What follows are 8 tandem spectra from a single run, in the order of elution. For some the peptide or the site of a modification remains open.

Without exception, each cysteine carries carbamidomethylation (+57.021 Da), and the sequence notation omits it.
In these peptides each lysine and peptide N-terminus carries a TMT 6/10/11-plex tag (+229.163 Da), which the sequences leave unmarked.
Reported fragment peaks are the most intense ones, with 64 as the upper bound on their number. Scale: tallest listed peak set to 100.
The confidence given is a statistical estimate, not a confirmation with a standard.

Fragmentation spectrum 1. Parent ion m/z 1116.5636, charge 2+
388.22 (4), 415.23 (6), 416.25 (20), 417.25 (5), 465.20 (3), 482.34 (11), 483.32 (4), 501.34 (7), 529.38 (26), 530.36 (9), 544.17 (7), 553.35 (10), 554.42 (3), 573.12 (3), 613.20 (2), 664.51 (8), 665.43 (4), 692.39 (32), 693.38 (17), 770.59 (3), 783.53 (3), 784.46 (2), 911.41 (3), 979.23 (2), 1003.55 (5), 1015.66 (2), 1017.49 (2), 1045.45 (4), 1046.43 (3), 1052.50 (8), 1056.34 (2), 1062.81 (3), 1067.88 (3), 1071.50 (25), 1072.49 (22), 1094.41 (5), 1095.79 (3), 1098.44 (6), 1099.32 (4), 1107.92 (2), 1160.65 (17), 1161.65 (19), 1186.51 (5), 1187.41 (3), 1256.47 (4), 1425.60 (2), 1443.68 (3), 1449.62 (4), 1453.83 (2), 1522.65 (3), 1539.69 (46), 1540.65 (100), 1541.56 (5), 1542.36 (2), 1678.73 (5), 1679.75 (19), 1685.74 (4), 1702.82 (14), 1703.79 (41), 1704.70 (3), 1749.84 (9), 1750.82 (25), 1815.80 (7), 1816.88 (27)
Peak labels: 482.34 -> y4, 553.35 -> y5 +A, 783.53 -> y7 +TE, 911.41 -> y8 +Q, 1071.50 -> y9 +C, 1186.51 -> y10 +D, 1539.69 -> y13 +PQQ, 770.59 -> y13++, 1702.82 -> y14 +Y, 1815.80 -> y15 +I, 416.25 -> b1 +W, 529.38 -> b2 +I, 692.39 -> b3 +Y, 1045.45 -> b6 +PQQ, 1160.65 -> b7 +D, 1678.73 -> b11, 1749.84 -> b12 +A, 465.20 -> y4-NH3, 1425.60 -> y12-NH3, 1522.65 -> y13-NH3, 1685.74 -> y14-NH3, 388.22 -> a1, 501.34 -> a2, 1017.49 -> a6, 417.25 -> b1 iso1, 483.32 -> y4 iso1, 530.36 -> b2 iso1, 554.42 -> y5 iso1, 693.38 -> b3 iso1, 1046.43 -> b6 iso1, 1072.49 -> y9 iso1, 1187.41 -> y10 iso1
Peptide call: WIYPQQDCQTEAPPLR via the M+1 peak [98%]
Explained intensity: 50%; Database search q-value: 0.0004; Species: Homo sapiens

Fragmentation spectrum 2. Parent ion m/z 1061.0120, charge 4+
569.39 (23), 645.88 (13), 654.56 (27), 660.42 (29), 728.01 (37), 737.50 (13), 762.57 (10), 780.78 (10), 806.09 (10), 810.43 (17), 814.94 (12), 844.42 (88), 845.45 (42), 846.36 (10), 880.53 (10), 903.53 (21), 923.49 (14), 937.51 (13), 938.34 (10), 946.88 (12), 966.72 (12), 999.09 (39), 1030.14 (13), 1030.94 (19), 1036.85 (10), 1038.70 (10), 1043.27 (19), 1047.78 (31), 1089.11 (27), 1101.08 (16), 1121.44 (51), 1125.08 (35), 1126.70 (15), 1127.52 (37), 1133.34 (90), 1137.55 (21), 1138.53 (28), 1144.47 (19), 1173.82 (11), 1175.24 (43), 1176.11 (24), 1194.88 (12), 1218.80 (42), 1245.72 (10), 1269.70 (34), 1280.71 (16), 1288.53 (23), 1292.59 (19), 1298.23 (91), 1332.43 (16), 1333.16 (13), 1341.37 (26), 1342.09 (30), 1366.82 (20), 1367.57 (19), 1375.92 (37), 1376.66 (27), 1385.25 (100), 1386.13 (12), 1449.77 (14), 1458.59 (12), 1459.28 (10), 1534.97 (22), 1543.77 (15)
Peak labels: 810.43 -> y8, 923.49 -> y9 +I, 1030.94 -> y19++, 1175.24 -> y22++ +TTS, 1218.80 -> y23++ +S, 1341.37 -> y26++ +SGT, 1458.59 -> y28++ +FS, 1133.34 -> y33+++, 660.42 -> b4, 844.42 -> b6 +PS, 1137.55 -> b9 +PPV, 1047.78 -> b19++, 1366.82 -> b25-H2O++, 1038.70 -> b8 or b19-H2O++, 1375.92 -> b25++ or y13, 845.45 -> b6 iso1
Peptide call: QSNTPSPPVSTFSSGTSTTSDIEVLDHESVISESSASSR via the M+1 peak [75%]

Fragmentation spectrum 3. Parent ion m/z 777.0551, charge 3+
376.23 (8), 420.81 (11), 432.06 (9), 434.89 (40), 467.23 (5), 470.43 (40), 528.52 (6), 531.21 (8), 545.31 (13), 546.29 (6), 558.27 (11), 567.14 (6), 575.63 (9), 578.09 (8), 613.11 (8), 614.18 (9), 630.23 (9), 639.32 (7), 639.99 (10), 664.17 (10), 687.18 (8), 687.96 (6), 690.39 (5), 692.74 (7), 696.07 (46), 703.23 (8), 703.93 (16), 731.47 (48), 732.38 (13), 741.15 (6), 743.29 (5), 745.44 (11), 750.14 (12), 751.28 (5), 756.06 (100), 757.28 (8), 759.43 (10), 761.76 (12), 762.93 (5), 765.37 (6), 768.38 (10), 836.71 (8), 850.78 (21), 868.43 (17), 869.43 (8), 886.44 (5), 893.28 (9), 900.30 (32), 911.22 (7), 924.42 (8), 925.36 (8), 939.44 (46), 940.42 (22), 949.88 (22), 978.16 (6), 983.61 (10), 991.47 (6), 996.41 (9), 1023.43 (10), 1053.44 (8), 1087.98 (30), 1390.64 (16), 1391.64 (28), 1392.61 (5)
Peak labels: 432.06 -> y3 +M(ox)EH, 531.21 -> y4 +V, 630.23 -> y5 +V, 924.42 -> y7 +FF, 1390.64 -> y11, 696.07 -> y11++, 731.47 -> y12++ +A, 893.28 -> y15++ +ADH, 545.31 -> b3 +SLD, 868.43 -> b6 +ADH, 434.89 -> b6++, 939.44 -> b7 +A, 470.43 -> b7++, 575.63 -> b9++ +PL, 639.32 -> b10++ +Q, 850.78 -> b13++ +QFF, 900.30 -> b14++ +V, 1023.43 -> b16++ +VM(ox), 1087.98 -> b17++ +E, 759.43 -> y6-H2O, 768.38 -> b12-NH3++ or b12-H2O++, 546.29 -> b3 iso1, 869.43 -> b6 iso1, 940.42 -> b7 iso1
Peptide call: SLDADHAPLQQFFVVM(ox)EH [99%]
Precursor mass error: +1.0 ppm; Explained intensity: 51%; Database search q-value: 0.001; Species: Homo sapiens

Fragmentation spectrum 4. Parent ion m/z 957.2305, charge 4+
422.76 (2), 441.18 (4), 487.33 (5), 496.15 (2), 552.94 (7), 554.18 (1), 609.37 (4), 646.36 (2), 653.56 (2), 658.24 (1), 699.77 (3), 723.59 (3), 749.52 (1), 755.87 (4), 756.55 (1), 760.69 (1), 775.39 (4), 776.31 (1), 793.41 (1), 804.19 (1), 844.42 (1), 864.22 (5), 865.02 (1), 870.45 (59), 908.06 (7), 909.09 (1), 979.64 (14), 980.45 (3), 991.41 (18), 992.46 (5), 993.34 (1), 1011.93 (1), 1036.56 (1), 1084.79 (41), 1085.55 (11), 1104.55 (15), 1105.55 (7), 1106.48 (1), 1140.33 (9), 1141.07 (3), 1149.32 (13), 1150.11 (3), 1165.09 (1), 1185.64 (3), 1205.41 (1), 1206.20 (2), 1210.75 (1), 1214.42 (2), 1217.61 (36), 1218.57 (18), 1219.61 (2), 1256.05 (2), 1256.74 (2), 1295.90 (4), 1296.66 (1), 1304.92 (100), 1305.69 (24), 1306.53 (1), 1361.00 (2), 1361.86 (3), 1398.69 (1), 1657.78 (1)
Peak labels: 699.77 -> y12++, 979.64 -> y17++, 1084.79 -> y19++ +PL, 723.59 -> y19+++, 1149.32 -> y20++ +E, 1304.92 -> y23++ +PTL, 870.45 -> y23+++, 908.06 -> y24+++ +I, 991.41 -> b7, 1104.55 -> b8 +I, 552.94 -> b8++, 1217.61 -> b9 +I, 609.37 -> b9++, 1140.33 -> y20-H2O++, 1295.90 -> y23-H2O++, 992.46 -> b7 iso1, 1105.55 -> b8 iso1, 1218.57 -> b9 iso1
Peptide call: ETGEESEIIPTLEPLPPHEVPGHQSVFMNEPR via the M+1 peak [80%]

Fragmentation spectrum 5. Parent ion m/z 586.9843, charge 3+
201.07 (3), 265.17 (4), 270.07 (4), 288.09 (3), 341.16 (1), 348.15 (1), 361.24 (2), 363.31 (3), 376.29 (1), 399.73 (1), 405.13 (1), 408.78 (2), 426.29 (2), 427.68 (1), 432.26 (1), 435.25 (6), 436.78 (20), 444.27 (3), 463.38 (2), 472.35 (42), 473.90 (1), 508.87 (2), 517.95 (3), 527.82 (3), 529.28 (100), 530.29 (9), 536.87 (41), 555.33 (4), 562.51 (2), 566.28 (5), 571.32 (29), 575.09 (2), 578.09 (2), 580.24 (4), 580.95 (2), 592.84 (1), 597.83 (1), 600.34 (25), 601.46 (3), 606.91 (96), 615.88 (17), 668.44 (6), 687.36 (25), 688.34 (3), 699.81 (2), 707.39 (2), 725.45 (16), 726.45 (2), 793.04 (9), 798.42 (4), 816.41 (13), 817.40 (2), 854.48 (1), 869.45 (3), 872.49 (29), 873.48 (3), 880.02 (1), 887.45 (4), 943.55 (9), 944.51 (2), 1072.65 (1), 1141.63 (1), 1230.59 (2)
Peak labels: 529.28 -> y4, 265.17 -> y4++, 600.34 -> y5 +A, 687.36 -> y6 +S, 816.41 -> y7 +E, 408.78 -> y7++, 887.45 -> y8 +A, 444.27 -> y8++, 517.95 -> y9++ +F, 555.33 -> b3 +PVE, 668.44 -> b4 +L, 725.45 -> b5 +G, 872.49 -> b6 +F, 436.78 -> b6++, 943.55 -> b7 +A, 472.35 -> b7++, 536.87 -> b8++ +E, 580.24 -> b9++ +S, 1230.59 -> b10 +A, 615.88 -> b10++, 699.81 -> b12++ +PA, 793.04 -> b13++ +W, 798.42 -> y7-H2O, 869.45 -> y8-H2O, 435.25 -> y8-H2O++, 527.82 -> b8-H2O++, 571.32 -> b9-H2O++, 606.91 -> b10-H2O++, 530.29 -> y4 iso1, 601.46 -> y5 iso1, 688.34 -> y6 iso1, 726.45 -> b5 iso1, 817.40 -> y7 iso1, 873.48 -> b6 iso1, 944.51 -> b7 iso1
Peptide call: PVELGFAESAPAWR [99%]
Precursor mass error: +0.4 ppm; Explained intensity: 91%; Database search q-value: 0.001; Species: Homo sapiens

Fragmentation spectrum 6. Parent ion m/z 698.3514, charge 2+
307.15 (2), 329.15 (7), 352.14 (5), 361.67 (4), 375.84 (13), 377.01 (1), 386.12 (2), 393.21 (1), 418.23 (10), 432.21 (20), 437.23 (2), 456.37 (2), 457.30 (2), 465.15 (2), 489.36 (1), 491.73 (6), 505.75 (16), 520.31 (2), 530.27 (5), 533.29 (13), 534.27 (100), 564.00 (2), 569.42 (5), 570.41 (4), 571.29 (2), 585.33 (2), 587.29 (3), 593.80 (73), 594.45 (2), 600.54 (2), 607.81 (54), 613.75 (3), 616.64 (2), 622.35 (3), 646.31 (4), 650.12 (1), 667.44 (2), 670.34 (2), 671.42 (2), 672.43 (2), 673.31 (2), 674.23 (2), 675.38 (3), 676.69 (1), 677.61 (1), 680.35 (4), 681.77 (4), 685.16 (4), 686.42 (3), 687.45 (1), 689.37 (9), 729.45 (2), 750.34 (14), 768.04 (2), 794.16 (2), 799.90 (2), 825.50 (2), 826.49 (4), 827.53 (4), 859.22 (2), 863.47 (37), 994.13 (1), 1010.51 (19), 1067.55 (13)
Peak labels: 329.15 -> y2 +FY, 533.29 -> y4 +FG, 646.31 -> y5 +I, 530.27 -> b2 +YH, 587.29 -> b3 +G, 750.34 -> b4 +Y, 375.84 -> b4++, 863.47 -> b5 +I, 432.21 -> b5++, 1010.51 -> b6 +F, 505.75 -> b6++, 1067.55 -> b7 +G, 534.27 -> b7++, 607.81 -> b8++ +F, 569.42 -> b3-H2O, 689.37 -> precursor-H2O++
Peptide call: YHGYIFGFY [99%]
Precursor mass error: +1.5 ppm; Explained intensity: 63%; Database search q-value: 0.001; Species: Homo sapiens

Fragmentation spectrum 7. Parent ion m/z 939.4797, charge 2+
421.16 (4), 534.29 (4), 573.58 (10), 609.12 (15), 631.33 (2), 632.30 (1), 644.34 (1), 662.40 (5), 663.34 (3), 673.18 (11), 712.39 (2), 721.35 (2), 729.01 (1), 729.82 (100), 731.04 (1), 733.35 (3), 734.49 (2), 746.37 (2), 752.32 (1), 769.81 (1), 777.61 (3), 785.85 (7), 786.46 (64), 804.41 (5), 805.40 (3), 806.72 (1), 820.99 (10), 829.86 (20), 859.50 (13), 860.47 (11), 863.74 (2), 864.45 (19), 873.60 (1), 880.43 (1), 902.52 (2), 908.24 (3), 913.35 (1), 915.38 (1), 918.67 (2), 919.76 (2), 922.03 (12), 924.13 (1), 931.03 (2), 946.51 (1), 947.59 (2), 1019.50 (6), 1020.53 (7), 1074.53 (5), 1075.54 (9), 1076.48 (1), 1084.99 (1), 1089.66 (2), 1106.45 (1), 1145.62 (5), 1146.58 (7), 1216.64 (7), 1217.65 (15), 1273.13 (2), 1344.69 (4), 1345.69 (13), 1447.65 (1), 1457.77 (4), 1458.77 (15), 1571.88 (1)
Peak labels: 421.16 -> y4, 534.29 -> y5 +I, 662.40 -> y6 +Q, 733.35 -> y7 +A, 804.41 -> y8 +A, 1019.50 -> y10 +SQ, 746.37 -> b5, 859.50 -> b6 +I, 1074.53 -> b8 +SQ, 1145.62 -> b9 +A, 1216.64 -> b10 +A, 1344.69 -> b11 +Q, 1457.77 -> b12 +I, 786.46 -> y8-H2O, 805.40 -> y8 iso1
Peptide call: AMQADISQAAQILSSD [99%]
Precursor mass error: +2.4 ppm; Explained intensity: 29%; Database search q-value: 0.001; Species: Homo sapiens

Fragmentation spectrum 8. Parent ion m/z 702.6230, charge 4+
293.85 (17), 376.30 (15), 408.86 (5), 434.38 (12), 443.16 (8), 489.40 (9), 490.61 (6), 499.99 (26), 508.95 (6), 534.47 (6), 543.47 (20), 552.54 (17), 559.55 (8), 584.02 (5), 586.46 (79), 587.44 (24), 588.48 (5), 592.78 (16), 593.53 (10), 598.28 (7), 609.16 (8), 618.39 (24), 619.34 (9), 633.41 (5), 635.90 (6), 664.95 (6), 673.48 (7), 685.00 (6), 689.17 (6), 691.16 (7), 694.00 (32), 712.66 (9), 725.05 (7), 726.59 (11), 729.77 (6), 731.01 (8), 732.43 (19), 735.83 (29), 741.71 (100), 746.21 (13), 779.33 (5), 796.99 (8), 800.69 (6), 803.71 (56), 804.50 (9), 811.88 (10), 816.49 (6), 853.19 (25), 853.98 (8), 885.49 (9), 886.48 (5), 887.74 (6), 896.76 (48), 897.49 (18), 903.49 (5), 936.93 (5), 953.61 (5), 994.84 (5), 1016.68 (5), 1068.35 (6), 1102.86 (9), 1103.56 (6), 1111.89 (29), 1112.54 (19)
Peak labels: 376.30 -> y1 +K, 489.40 -> y2 +L, 586.46 -> y3 +P, 293.85 -> y3++, 673.48 -> y4 +S, 559.55 -> y7++ +CHF, 746.21 -> y10++ +N(deam)CV, 853.19 -> y12++ +VN, 896.76 -> y13++ +S, 731.01 -> y17+++, 618.39 -> b4, 816.49 -> b6 +PT, 903.49 -> b7 +S, 1016.68 -> b8 +I, 1103.56 -> b9 +S, 552.54 -> b9++, 1111.89 -> b18++, 885.49 -> b7-H2O, 803.71 -> y11++ or y19+++, 587.44 -> y3 iso1, 619.34 -> b4 iso1, 886.48 -> b7-H2O iso1
Peptide call: GIAFPTSISVNN(deam)CVCHFSPLK [55%]; else GIAFPTSISVN(deam)NCVCHFSPLK [35%]
Too few site-determining ions to place the modification firmly.
Species: Homo sapiens

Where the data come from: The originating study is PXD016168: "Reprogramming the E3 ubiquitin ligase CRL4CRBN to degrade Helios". Taxon: Homo sapiens. Sample conditions: run type: fraction series; strain: Jurkat; material: cells; health: T-cell acute lymphoblastic leukemia cell line; time: 4 hours; tmt channels: vehicle (DMSO) x3, ALV1 1 µM, ALV2 1 µM; fraction: 3. The protease used was trypsin. Data were collected with CID fragmentation on Orbitrap Fusion Lumos. Fragment tolerance: 0.5 m/z.